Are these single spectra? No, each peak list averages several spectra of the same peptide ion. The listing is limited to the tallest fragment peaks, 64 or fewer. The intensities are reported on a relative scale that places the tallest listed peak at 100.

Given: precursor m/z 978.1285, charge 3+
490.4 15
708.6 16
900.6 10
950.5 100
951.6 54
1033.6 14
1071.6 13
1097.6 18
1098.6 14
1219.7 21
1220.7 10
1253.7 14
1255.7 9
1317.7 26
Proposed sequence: VPPPHLSPFVDNDAEGYM[+15.9949]PEYAETIK
P(correct): 0.60
Interpreted peaks:
490.4 15 y4
708.6 16 b13++
900.6 10 none
950.5 100 y8
951.6 54 y8 isotope
1033.6 14 none
1071.6 13 b10
1097.6 18 y9
1098.6 14 y9 isotope
1219.7 21 none
1220.7 10 none
1253.7 14 none
1255.7 9 none
1317.7 26 y11

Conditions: The sample originates from Zea mays. Frag. method: HCD. Expect fragment mass errors of up to 0.5 m/z.